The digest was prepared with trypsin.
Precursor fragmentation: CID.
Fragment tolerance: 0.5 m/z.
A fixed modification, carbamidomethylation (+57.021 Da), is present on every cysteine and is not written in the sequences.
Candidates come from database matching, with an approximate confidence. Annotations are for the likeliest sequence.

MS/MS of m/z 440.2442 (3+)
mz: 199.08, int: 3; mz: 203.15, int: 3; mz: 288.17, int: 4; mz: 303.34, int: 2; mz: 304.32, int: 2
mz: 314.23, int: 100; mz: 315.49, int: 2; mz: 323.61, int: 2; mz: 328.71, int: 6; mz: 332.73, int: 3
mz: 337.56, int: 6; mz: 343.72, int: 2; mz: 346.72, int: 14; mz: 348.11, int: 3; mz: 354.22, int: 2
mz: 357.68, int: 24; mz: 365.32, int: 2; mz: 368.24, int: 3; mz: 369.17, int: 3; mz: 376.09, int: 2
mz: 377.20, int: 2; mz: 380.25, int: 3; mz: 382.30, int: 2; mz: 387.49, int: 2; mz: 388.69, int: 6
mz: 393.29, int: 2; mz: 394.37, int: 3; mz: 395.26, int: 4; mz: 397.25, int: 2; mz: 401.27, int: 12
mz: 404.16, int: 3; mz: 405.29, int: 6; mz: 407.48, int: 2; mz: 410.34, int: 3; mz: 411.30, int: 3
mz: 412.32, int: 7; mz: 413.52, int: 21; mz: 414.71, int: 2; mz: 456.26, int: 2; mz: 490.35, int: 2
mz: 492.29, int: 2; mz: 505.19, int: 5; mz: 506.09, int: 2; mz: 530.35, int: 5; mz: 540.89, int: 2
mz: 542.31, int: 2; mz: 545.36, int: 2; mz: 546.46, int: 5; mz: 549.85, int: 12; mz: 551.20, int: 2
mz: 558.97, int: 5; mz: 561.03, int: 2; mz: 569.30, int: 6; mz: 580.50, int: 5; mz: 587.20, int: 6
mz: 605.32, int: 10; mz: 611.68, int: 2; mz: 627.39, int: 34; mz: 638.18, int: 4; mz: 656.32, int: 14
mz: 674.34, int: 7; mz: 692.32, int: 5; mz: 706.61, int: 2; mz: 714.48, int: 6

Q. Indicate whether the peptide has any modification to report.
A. The answer is no.

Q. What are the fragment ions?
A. 288.17 y2, 401.27 y3, 530.35 y4, 627.39 y5, 314.23 y5 2+, 714.48 y6, 357.68 y6 2+, 203.15 b2, 492.29 b5, 605.32 b6, 692.32 b7, 346.72 b7 2+, 549.85 y10-H2O 2+

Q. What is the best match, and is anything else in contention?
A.
#1 TTTTSLSPELIR (very high)